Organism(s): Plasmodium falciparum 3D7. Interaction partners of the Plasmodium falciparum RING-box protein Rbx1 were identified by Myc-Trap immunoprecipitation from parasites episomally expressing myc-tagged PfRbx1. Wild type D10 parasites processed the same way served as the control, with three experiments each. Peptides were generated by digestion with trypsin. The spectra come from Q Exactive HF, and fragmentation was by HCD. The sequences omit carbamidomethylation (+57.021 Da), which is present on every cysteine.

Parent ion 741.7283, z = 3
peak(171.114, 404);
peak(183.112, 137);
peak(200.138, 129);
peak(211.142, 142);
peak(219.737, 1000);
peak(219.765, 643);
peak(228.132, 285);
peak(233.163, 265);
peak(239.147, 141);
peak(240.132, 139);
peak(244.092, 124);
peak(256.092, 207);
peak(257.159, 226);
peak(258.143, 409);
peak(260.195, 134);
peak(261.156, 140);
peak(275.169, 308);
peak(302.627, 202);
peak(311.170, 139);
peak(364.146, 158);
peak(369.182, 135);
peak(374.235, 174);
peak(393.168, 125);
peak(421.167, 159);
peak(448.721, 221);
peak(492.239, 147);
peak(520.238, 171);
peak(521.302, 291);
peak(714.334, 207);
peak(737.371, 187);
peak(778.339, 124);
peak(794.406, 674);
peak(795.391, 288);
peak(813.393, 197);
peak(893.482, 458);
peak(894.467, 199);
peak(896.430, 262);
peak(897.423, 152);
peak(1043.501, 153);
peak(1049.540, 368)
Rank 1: AVANETQVTFIGVVGSEFVQK
Confidence: 90%
Modifications: none | Chemical formula: C100H159N25O32 | Calculated mass: 2222.1583 Da | Explained intensity: 57% | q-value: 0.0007 | Neutral mass: 2222.163 Da | Order not fixed by the main ion series: A1-V2, A3-Q7, T9-I11, G12-V13, S16-E17, Q20-K21
Fragment matches: 794.406 y7, 893.482 y8, 258.143 y2-NH3, 171.114 b2, 1049.540 y10, 275.169 y2, 521.302 y4, 795.391 b8-H2O, 228.132 QV internal, 896.430 b9-H2O, 257.159 y2-H2O, 714.334 b7, 813.393 b8, 737.371 y6, 374.235 y3, 421.167 GSEF internal, 364.146 SEF internal, 1043.501 b10-H2O, 897.423 b9-NH3, 261.156 y4²⁺, 200.138 QV-CO internal, 244.092 NE internal